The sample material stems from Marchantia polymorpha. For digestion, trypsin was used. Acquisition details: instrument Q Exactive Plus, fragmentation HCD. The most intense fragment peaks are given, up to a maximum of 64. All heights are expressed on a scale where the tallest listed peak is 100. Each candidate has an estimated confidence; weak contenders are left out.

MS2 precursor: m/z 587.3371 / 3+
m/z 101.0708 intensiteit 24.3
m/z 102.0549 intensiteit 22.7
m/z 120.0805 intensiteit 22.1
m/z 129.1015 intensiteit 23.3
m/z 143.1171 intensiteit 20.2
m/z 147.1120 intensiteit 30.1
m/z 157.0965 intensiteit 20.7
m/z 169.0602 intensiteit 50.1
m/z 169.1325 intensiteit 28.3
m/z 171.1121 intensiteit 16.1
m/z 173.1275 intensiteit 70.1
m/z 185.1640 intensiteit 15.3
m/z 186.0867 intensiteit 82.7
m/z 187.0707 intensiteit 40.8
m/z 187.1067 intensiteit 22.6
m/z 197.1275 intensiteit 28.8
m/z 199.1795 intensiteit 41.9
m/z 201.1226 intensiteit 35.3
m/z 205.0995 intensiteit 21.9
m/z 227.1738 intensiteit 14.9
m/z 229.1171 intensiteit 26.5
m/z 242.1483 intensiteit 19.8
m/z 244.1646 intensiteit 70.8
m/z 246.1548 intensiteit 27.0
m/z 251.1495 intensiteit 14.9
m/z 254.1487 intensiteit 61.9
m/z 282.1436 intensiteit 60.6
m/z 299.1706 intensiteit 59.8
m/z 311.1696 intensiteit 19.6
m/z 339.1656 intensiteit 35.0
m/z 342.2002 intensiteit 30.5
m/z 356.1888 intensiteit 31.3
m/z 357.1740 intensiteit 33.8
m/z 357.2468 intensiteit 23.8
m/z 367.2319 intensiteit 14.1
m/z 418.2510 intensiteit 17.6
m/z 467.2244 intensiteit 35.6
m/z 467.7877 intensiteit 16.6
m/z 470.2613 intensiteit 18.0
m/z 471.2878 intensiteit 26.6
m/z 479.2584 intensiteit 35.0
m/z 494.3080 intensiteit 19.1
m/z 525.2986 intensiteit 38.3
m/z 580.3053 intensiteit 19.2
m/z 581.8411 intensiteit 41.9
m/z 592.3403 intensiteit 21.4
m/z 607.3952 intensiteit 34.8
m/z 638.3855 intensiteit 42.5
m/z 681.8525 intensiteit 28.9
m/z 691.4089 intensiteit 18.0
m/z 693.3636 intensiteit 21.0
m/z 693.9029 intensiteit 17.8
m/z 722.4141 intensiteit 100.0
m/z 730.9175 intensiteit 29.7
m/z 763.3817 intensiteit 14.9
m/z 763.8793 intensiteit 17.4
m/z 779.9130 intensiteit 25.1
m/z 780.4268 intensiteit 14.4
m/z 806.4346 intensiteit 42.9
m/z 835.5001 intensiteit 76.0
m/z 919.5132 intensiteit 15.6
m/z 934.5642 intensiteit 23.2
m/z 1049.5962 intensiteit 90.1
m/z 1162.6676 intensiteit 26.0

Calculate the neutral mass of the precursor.
Subtract 1.00728 from the m/z and multiply the result by 3: 1758.989 Da.

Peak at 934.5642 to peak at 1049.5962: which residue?
A gap of 115.0320 fits aspartate (D), residue mass 115.0269.

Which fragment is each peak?
y6 722.4141 | y9 1049.5962 | internal-GQ 186.0867 | y7 835.5001 | y2 244.1646 | b3-H2O 282.1436 | internal-LGQ 299.1706 | b2-H2O 169.0602 | y11^2 638.3855 | internal-LI-CO 199.1795 | y10^2 581.8411 | b2 187.0707 | y9^2 525.2986 | b5-H2O 467.2244 | internal-ID-CO 201.1226 | b4-H2O 339.1656 | internal-LDLH 479.2584 | y5 607.3952 | b4 357.1740 | internal-GLGQ 356.1888 | internal-LID 342.2002 | y1 147.1120 | y13^2 730.9175 | internal-ID 229.1171 | y10 1162.6676 | immonium Q 101.0708 | y3 357.2468 | y1-H2O 129.1015 | y8 934.5642 | a1 102.0549 | b13-H2O^2 693.3636 | internal-GL-CO 143.1171 | internal-QL 242.1483 | b6-H2O 580.3053 | y4 494.3080 | internal-QLID 470.2613 | y12-NH3^2 693.9029 | y7^2 418.2510 | y8^2 467.7877 | internal-GL 171.1121 | internal-LH 251.1495 | internal-LI 227.1738

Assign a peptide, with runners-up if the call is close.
{"EGLGQLIDVLDLHLPK": 0.99}

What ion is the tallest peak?
The signal at m/z 722.4141 is annotated y6: the last 6 residues (DLHLPK), charge 1+.

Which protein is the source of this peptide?
DEK-C domain-containing protein (AXG93_2958s1190, A0A176VFR9), residues 335 to 350.

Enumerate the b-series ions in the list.
b2 and b4.